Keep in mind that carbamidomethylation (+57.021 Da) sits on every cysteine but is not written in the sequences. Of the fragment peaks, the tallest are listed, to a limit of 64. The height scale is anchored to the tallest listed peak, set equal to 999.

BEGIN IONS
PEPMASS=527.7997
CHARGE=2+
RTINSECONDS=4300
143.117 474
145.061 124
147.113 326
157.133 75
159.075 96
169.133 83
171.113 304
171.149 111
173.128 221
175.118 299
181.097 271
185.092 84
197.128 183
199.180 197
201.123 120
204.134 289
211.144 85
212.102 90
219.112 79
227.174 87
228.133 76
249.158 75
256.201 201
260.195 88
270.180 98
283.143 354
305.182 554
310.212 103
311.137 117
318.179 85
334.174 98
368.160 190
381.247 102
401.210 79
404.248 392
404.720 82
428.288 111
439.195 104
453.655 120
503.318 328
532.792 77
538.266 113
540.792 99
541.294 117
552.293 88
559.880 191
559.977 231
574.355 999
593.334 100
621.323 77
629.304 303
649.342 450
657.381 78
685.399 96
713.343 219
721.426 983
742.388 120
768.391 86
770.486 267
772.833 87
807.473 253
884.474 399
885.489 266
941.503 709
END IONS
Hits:
1. LGYFAVVTGK [high]
Mods: none; Taxon: Homo sapiens; Observed mass: 1053.585 Da; Order taken from the database: none
Peak labels:
y6 574.36
y7 721.43
y9 941.50
y3 305.18
a2 143.12
y4 404.25
int. YF-CO 283.14
y5 503.32
y1 147.11
b2 171.11
y2 204.13
int. VT-CO 173.13
int. GYF 368.16
int. VT 201.12
int. YF 311.14
int. GYFA 439.20
int. AVV 270.18
b3 334.17
int. TG 159.08
int. FAV 318.18
int. FA 219.11

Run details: Organism of origin: Homo sapiens. Sample conditions: strain: NB4; material: cells; medium: RPMI-1640; method: label-free nanoLC-MS/MS, Q Exactive, Top10 HCD. Peptide fragmentation: HCD.